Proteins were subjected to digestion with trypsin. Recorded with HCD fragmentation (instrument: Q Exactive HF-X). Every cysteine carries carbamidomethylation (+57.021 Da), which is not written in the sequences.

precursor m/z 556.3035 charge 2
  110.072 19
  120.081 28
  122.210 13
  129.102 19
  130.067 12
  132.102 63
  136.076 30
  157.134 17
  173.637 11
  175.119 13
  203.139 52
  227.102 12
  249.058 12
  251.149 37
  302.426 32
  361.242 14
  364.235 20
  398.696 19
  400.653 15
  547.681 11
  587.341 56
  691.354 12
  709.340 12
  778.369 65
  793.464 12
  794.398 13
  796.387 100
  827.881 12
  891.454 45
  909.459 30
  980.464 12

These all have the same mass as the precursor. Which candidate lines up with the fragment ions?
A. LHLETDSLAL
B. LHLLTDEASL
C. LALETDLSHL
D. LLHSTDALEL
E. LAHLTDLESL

A, which is LHLETDSLAL. Matched b and y ions stand at 8 for A, 3 for B, 1 for C, 2 for D and 1 for E.

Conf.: high, 99%
Identified fragments:
immonium H	110.072
y1	132.102
y2	203.139
b2	251.149
b3	364.235
b7 2+	398.696
b6	709.340
b7-H2O	778.369
b7	796.387
b8-H2O	891.454
b8	909.459